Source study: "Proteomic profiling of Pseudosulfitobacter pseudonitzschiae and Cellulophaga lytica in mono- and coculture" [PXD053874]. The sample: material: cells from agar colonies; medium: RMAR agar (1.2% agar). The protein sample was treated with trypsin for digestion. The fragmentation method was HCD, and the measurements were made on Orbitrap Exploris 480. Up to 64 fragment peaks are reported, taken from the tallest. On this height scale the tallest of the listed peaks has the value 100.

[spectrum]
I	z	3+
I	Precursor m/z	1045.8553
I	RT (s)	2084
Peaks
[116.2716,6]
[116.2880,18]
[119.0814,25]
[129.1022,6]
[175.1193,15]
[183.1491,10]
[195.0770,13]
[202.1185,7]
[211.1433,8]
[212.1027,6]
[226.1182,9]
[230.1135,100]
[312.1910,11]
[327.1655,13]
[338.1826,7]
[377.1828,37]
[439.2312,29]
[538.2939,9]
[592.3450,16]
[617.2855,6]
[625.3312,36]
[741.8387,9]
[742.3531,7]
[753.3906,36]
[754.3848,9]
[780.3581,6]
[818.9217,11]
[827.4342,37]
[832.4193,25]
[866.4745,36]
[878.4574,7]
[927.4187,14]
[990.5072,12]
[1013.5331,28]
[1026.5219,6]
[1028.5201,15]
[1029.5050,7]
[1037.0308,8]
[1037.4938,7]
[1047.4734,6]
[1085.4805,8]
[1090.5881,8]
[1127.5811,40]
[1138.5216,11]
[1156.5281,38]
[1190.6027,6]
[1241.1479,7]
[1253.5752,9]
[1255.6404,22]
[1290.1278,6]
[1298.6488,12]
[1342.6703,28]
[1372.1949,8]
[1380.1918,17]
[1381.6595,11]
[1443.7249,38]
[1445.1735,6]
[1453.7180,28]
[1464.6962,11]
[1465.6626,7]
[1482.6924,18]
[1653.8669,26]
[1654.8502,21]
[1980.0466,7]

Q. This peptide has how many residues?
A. It contains 27 residues.

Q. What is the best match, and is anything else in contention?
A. TQFYDTNSKAPQTPITSQNFLQSVTYR, confident

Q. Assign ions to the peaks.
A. b2 at 230.1135, y9 at 1127.5811, y12 at 1443.7249, b10 at 1156.5281, b3 at 377.1828, y14 2+ at 827.4342, y6 at 753.3906, y5 at 625.3312, y7 at 866.4745, y3 at 439.2312, y8 at 1013.5331, y11 at 1342.6703, y25 2+ at 1453.7180, y14 at 1653.8669, y10 at 1255.6404, b13 at 1482.6924, y24 2+ at 1380.1918, y1 at 175.1193, internal PQT at 327.1655, y23 2+ at 1298.6488, y17 2+ at 990.5072, b12 at 1381.6595, internal TPI at 312.1910, b13-H2O at 1464.6962, b10-H2O at 1138.5216, y14-NH3 2+ at 818.9217, internal PI-CO at 183.1491, y4 at 538.2939, b13 2+ at 741.8387, internal PQ at 226.1182, b11 at 1253.5752, internal PI at 211.1433, b9 at 1085.4805, y2 at 338.1826, y22 2+ at 1241.1479, b13-NH3 at 1465.6626, y17 at 1980.0466, a2 at 202.1185, b2-H2O at 212.1027, y21 2+ at 1190.6027, y23-NH3 2+ at 1290.1278